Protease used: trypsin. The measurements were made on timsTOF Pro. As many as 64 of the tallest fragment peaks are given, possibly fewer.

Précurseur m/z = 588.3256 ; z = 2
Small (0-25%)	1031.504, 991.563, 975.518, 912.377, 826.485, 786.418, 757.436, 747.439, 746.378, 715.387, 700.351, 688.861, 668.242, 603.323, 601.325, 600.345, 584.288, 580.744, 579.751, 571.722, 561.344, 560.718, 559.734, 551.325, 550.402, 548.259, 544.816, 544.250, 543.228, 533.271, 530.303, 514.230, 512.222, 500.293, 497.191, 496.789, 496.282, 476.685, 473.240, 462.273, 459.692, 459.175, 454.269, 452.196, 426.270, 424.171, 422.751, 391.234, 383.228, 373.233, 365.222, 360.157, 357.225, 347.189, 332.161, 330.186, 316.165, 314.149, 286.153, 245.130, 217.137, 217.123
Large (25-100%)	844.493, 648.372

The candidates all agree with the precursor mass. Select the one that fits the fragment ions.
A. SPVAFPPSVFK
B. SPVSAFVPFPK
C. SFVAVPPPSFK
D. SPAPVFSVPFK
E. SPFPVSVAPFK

Answer: E

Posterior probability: 0.99
Annotated peaks: [(245.130, "PF internal"), (314.149, "b3-H2O"), (316.165, "APF internal"), (332.161, "b3"), (365.222, "y7-H2O^2"), (383.228, "PVSV internal"), (391.234, "y3"), (422.751, "y8^2"), (454.269, "PVSVA internal"), (462.273, "y4"), (496.282, "y9^2"), (544.816, "y10^2"), (561.344, "y5"), (648.372, "y6"), (747.439, "y7"), (826.485, "y8-H2O"), (844.493, "y8"), (991.563, "y9")]